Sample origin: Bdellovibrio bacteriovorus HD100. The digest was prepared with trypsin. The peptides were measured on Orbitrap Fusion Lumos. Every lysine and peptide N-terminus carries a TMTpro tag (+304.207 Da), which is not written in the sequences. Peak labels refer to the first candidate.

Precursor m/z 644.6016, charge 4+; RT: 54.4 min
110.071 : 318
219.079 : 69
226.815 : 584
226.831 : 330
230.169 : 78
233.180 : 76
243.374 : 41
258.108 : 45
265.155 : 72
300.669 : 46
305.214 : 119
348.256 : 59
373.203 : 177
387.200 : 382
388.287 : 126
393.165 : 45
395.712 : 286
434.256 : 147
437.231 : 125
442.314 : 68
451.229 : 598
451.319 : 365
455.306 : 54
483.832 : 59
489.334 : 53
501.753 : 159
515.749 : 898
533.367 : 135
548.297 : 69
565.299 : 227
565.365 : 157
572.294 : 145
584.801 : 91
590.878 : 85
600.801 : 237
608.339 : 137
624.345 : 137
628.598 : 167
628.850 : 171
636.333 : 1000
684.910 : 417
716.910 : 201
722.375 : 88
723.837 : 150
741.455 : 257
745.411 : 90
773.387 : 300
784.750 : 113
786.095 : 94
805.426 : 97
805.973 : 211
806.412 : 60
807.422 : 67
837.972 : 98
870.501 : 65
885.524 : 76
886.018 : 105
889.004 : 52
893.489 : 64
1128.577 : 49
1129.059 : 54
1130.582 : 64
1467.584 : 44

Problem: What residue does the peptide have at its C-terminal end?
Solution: Lysine (K).

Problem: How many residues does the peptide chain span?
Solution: A total of 14 residues.

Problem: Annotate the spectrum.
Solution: 110.071 imm(H) | 258.108 internal QE | 305.214 whole tag | 387.200 b4++ | 434.256 b1+ | 442.314 y2++ | 451.229 b5++ | 451.319 y1+ | 515.749 b6++ | 533.367 y4-CH4SO++ | 565.299 b2+ | 565.365 y4++ | 572.294 b7++ | 600.801 b8++ | 608.339 a3+ | 628.598 precursor-CH4SO++++ | 628.850 precursor-CH4SO++++ isotope | 636.333 b3+ | 684.910 y7-CH4SO++ | 716.910 y7++ | 723.837 b10++ | 773.387 b4+ | 805.973 y9-CH4SO++ | 837.972 y9++ | 893.489 y10-NH3++

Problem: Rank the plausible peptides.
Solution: EMAHQELGMDVM[Oxidation]KK, probability 99%

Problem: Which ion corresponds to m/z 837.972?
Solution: That's y9++ at m/z 837.972, in other words the last 9 residues (ELGMDVMKK), charge 2+.